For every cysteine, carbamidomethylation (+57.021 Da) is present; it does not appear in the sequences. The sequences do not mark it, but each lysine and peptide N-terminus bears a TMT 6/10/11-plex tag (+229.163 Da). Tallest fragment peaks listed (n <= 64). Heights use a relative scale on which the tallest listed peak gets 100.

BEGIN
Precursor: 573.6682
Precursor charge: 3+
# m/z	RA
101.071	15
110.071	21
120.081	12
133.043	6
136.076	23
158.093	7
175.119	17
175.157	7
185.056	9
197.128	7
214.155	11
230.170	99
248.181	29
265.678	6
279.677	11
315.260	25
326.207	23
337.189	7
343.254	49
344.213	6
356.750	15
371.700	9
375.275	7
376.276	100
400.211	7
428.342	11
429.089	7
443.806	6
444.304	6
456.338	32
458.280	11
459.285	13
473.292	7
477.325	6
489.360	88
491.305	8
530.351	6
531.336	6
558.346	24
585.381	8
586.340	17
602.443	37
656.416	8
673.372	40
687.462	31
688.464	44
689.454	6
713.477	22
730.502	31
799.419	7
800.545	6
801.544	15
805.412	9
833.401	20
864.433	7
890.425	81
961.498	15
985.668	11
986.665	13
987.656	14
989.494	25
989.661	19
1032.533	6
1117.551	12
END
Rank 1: NTLDCGVQILK 99%
PTMs: only the fixed ones
Backbone bonds with an ion: 9 of 10
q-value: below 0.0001
Source protein: Tricarboxylate transport protein, mitochondrial (Slc25a1, P32089)
Residues: 258-268
Taxon: Rattus norvegicus
Order taken from the database: T2-L3
Labelled peaks:
mz,ion
376.276,y1
489.360,y2
602.443,y3
730.502,y4
344.213,b1
558.346,b3
673.372,b4
833.401,b5
890.425,b6
989.494,b7
1117.551,b8
713.477,y4-NH3
530.351,a3
805.412,a5
961.498,a7
101.071,Imm-Q
133.043,Imm-C(cam)
230.170,whole tag

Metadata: Sampled organism(s): Rattus norvegicus. The proteins had been digested by trypsin. Instrument | LTQ Orbitrap Elite.